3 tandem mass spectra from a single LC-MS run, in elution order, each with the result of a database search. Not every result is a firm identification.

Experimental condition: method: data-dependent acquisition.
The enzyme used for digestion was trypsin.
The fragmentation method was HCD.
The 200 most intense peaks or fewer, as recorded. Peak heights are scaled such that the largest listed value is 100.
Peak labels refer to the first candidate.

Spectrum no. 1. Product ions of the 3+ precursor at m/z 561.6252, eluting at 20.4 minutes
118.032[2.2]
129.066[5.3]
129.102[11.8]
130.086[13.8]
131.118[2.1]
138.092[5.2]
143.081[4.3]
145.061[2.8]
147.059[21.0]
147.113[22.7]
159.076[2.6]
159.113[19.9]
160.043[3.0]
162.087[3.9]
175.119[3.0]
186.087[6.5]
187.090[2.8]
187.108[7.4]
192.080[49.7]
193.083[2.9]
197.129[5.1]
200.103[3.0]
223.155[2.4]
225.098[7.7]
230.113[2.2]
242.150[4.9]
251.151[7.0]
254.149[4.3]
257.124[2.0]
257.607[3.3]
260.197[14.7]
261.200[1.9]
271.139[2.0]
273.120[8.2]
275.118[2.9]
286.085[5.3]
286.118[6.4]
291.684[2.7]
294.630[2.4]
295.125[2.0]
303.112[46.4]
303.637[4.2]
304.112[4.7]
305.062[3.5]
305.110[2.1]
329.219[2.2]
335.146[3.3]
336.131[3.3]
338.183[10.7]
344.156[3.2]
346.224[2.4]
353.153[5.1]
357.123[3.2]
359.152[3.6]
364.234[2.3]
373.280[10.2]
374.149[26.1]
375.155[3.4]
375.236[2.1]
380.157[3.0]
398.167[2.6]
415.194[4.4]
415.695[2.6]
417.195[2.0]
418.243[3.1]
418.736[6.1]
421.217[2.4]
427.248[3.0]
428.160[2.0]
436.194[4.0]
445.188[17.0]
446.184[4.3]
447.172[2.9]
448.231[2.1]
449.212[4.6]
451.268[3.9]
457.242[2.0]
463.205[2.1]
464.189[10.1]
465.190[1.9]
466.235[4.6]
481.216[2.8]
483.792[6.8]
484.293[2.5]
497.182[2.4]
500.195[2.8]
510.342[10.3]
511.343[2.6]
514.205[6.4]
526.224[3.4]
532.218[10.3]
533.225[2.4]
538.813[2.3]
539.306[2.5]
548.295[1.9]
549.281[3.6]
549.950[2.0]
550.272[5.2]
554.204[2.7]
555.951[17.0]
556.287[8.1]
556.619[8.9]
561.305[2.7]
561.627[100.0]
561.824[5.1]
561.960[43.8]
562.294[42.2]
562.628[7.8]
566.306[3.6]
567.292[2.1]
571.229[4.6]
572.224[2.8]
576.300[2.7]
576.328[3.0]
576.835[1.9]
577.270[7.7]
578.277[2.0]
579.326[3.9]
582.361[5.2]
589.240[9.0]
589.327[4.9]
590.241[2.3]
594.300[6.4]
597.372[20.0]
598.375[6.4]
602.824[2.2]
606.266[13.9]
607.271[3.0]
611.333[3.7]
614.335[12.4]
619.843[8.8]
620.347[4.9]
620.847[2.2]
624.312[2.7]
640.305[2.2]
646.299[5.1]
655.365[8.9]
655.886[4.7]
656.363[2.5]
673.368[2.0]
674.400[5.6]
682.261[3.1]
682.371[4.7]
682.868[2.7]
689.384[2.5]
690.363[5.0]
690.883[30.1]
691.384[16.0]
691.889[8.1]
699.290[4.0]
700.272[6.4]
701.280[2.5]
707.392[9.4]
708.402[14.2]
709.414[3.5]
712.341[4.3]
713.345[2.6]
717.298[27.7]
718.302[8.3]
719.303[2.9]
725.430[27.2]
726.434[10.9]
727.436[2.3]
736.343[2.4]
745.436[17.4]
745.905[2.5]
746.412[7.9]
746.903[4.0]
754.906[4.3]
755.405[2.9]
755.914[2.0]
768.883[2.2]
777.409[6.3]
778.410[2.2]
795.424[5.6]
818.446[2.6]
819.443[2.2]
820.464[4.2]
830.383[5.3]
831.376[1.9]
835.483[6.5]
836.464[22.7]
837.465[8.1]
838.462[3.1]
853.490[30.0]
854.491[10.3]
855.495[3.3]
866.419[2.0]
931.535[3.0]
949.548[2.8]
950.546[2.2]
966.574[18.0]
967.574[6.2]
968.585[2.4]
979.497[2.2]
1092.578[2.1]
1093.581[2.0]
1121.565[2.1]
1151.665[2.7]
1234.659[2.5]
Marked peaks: 129.102 -> y1-H2O; 130.086 -> y1-NH3; 143.081 -> AA internal; 145.061 -> SG internal; 147.059 -> a1; 147.113 -> y1; 159.076 -> AS internal; 186.087 -> GQ internal; 200.103 -> QA internal; 223.155 -> HL-CO internal; 225.098 -> SH internal; 230.113 -> AAS internal; 242.150 -> QL internal; 251.151 -> HL internal; 257.124 -> QQ internal; 260.197 -> y2; 261.200 -> y2 13C; 271.139 -> QAA internal; 273.120 -> SGQ internal; 275.118 -> a2; 286.085 -> b2-NH3; 303.112 -> b2; 304.112 -> b2 13C; 338.183 -> SHL internal; 344.156 -> QQS internal; 357.123 -> b3-NH3; 364.234 -> HLL internal; 373.280 -> y3; 374.149 -> b3; 375.155 -> b3 13C; 418.243 -> y7-H2O^2; 418.736 -> y7-NH3^2; 427.248 -> y7^2; 428.160 -> b4-NH3; 445.188 -> b4; 451.268 -> SHLL internal; 457.242 -> LQQS internal; 481.216 -> QQSH internal; 483.792 -> y8^2; 484.293 -> y8^2 13C; 510.342 -> y4; 511.343 -> y4 13C; 514.205 -> b5-H2O; 532.218 -> b5; 533.225 -> b5 13C; 538.813 -> y9-H2O^2; 539.306 -> y9-NH3^2; 555.951 -> p-NH3^3; 556.287 -> p-NH3^3 13C; 556.619 -> p-NH3^3 13C2; 561.627 -> p^3; 561.960 -> p^3 13C; 562.294 -> p^3 13C2; 562.628 -> p^3 13C3; 571.229 -> b6-H2O; 576.328 -> y10^2; 576.835 -> y10^2 13C; 589.240 -> b6; 590.241 -> b6 13C; 597.372 -> y5; 598.375 -> y5 13C; 611.333 -> y11-NH3^2; 619.843 -> y11^2; 620.347 -> y11^2 13C; 620.847 -> y11^2 13C2; 655.365 -> y12^2; 682.371 -> y13-NH3^2; 682.868 -> y13-NH3^2 13C; 690.883 -> y13^2; 691.384 -> y13^2 13C; 691.889 -> y13^2 13C2; 699.290 -> b7-H2O; 700.272 -> b7-NH3; 701.280 -> b7-NH3 13C; 708.402 -> y6-NH3; 712.341 -> b13^2; 717.298 -> b7; 718.302 -> b7 13C; 719.303 -> b7 13C2; 725.430 -> y6; 726.434 -> y6 13C; 727.436 -> y6 13C2; 745.905 -> y14-H2O^2; 754.906 -> y14^2; 755.405 -> y14^2 13C; 768.883 -> b14^2; 830.383 -> b8; 835.483 -> y7-H2O; 836.464 -> y7-NH3; 837.465 -> y7-NH3 13C; 838.462 -> y7-NH3 13C2; 853.490 -> y7; 854.491 -> y7 13C; 855.495 -> y7 13C2; 949.548 -> y8-NH3; 950.546 -> y8-NH3 13C; 966.574 -> y8; 967.574 -> y8 13C; 968.585 -> y8 13C2
Top hit: (carb)-MQAASGQLQQSHLLK
P(correct): 0.65
Alternative assignments: other (confidence 0.35)

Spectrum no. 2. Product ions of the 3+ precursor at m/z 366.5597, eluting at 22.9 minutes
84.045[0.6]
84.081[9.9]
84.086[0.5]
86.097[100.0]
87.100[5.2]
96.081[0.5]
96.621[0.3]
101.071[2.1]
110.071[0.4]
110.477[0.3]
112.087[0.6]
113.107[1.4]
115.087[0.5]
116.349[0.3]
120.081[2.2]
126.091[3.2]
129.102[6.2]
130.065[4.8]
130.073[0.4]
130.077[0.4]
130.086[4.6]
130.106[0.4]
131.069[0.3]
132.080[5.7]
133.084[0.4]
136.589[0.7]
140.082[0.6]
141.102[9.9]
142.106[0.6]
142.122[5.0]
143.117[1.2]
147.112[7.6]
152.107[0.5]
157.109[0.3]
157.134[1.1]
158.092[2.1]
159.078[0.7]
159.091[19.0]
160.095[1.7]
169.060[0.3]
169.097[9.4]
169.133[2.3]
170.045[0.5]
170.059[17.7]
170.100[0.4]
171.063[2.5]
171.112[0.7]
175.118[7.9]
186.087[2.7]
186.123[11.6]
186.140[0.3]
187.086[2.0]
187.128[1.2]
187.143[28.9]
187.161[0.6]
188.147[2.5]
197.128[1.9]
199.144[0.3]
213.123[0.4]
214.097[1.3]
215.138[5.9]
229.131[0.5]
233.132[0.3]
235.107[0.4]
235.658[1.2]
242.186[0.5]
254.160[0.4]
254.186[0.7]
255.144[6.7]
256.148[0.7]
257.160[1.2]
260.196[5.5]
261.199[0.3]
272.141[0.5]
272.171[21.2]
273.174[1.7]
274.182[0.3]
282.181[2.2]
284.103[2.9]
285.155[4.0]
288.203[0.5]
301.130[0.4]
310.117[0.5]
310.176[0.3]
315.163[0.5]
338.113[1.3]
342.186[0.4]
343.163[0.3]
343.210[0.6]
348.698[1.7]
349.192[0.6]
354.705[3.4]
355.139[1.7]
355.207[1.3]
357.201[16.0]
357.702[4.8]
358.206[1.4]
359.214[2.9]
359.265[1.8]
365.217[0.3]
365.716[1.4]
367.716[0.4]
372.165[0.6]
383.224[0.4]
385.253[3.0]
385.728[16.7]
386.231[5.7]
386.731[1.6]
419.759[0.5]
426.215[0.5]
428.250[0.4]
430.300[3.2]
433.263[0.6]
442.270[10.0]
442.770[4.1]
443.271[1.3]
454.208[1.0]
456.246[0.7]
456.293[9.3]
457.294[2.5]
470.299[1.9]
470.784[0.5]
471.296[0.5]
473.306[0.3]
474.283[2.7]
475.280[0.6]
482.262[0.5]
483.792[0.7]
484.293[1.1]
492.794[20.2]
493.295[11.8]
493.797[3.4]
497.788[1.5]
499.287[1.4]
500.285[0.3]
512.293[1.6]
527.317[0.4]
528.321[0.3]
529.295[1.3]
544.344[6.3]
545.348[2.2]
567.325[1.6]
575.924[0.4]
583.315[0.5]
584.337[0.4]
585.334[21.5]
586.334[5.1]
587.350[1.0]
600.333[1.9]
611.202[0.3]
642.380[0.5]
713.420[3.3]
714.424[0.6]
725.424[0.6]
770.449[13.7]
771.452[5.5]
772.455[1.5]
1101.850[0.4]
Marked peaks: 84.045 -> imm E-H2O; 86.097 -> imm L/I; 87.100 -> imm L/I 13C; 112.087 -> imm R-NH3; 136.589 -> y2^2; 157.109 -> y1-H2O; 158.092 -> y1-NH3; 175.118 -> y1; 187.143 -> a2; 188.147 -> a2 13C; 197.128 -> b2-H2O; 215.138 -> b2; 254.160 -> y2-H2O; 255.144 -> y2-NH3; 256.148 -> y2-NH3 13C; 272.171 -> y2; 273.174 -> y2 13C; 282.181 -> AIP internal; 315.163 -> K(cam)E internal; 348.698 -> b6-NH3^2; 385.253 -> y3; 385.728 -> y6^2; 386.231 -> y6^2 13C; 386.731 -> y6^2 13C2; 428.250 -> IK(cam)E internal; 433.263 -> y7-H2O^2; 442.270 -> y7^2; 442.770 -> y7^2 13C; 443.271 -> y7^2 13C2; 456.293 -> y4; 457.294 -> y4 13C; 483.792 -> y8-H2O^2; 492.794 -> y8^2; 493.295 -> y8^2 13C; 493.797 -> y8^2 13C2; 499.287 -> IK(cam)EA internal; 500.285 -> IK(cam)EA internal 13C; 529.295 -> TIK(cam)E internal; 567.325 -> y5-H2O; 585.334 -> y5; 586.334 -> y5 13C; 642.380 -> b5; 713.420 -> b6; 714.424 -> b6 13C; 770.449 -> y6; 771.452 -> y6 13C; 772.455 -> y6 13C2
Top hit: ITIK(cam)EAIPR
P(correct): 0.75
Alternative assignments: other (confidence 0.25)

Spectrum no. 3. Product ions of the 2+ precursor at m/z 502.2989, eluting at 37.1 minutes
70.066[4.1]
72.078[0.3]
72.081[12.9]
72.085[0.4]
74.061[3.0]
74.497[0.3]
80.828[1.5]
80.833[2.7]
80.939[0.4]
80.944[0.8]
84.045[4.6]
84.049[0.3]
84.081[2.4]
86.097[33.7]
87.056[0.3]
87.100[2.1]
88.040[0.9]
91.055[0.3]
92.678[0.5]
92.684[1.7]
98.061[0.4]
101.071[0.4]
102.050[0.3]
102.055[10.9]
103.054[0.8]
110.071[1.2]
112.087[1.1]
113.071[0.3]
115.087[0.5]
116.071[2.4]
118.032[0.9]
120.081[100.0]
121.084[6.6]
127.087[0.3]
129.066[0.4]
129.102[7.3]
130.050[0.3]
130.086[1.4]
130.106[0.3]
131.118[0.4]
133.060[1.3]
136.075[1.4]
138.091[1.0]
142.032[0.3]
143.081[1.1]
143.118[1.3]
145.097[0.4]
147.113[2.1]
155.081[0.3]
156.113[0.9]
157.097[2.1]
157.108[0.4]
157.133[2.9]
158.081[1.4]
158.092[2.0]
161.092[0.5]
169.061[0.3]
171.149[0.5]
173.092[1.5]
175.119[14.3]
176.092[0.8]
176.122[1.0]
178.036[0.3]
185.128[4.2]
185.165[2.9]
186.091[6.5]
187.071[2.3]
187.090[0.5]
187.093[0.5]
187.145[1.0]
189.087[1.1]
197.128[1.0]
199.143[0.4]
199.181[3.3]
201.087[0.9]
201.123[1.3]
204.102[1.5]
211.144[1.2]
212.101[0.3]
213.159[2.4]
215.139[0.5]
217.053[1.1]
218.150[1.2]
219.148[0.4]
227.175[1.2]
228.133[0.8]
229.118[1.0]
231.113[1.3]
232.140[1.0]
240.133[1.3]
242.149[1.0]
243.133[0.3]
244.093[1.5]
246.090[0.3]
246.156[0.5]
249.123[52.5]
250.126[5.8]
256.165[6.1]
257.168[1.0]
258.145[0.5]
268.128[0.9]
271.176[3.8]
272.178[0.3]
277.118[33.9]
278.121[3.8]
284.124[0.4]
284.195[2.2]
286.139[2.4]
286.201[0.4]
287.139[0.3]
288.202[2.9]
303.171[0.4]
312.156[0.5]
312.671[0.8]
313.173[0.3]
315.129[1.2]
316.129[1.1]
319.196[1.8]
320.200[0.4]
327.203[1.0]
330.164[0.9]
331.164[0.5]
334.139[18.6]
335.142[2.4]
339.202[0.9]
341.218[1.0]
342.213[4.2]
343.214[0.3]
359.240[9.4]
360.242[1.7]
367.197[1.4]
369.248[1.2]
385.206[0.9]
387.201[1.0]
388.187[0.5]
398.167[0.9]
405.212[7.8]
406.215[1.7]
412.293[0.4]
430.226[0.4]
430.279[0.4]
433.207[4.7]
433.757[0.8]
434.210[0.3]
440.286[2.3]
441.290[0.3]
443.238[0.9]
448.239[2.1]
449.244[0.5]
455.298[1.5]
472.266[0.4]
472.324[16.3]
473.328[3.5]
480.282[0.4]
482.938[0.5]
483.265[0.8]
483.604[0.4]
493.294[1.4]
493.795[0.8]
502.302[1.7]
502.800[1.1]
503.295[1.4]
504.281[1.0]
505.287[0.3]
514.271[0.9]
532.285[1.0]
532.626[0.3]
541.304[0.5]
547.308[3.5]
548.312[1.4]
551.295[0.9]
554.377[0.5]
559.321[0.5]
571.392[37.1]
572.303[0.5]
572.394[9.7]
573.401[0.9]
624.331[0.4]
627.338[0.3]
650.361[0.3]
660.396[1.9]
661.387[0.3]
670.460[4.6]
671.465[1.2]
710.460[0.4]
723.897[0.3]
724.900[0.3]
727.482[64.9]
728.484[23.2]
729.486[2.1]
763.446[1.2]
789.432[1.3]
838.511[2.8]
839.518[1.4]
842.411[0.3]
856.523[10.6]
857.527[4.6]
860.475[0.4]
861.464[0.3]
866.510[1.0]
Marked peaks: 72.081 -> imm V; 84.045 -> imm E-H2O; 86.097 -> imm L/I; 87.100 -> imm L/I 13C; 102.055 -> imm E; 112.087 -> imm R-NH3; 120.081 -> imm F; 121.084 -> imm F 13C; 129.102 -> GV-CO internal; 130.106 -> GV-CO internal 13C; 157.097 -> GV internal; 157.108 -> y1-H2O; 157.133 -> IA-CO internal; 158.092 -> y1-NH3; 169.061 -> EG-H2O internal; 171.149 -> VV-CO internal; 175.119 -> y1; 176.122 -> y1 13C; 185.128 -> IA internal; 185.165 -> VI-CO internal; 187.071 -> EG internal; 199.143 -> VV internal; 213.159 -> VI internal; 249.123 -> a2; 250.126 -> a2 13C; 256.165 -> GVV internal; 257.168 -> GVV internal 13C; 268.128 -> EGV-H2O internal; 271.176 -> y2-NH3; 272.178 -> y2-NH3 13C; 277.118 -> b2; 278.121 -> b2 13C; 284.195 -> VIA internal; 286.139 -> EGV internal; 286.201 -> y5^2; 287.139 -> EGV internal 13C; 288.202 -> y2; 316.129 -> b3-H2O; 334.139 -> b3; 335.142 -> b3 13C; 342.213 -> y3-NH3; 343.214 -> y3-NH3 13C; 359.240 -> y3; 360.242 -> y3 13C; 369.248 -> GVVI internal; 385.206 -> EGVV internal; 405.212 -> a4; 406.215 -> a4 13C; 433.207 -> b4; 434.210 -> b4 13C; 455.298 -> y4-NH3; 472.324 -> y4; 473.328 -> y4 13C; 493.294 -> p-H2O^2; 493.795 -> p-H2O^2 13C; 502.302 -> p^2; 502.800 -> p^2 13C; 571.392 -> y5; 572.394 -> y5 13C; 573.401 -> y5 13C2; 670.460 -> y6; 671.465 -> y6 13C; 710.460 -> y7-NH3; 727.482 -> y7; 728.484 -> y7 13C; 729.486 -> y7 13C2; 838.511 -> y8-H2O; 839.518 -> y8-H2O 13C; 856.523 -> y8; 857.527 -> y8 13C
Top hit: FEGVVIAIR
P(correct): 0.99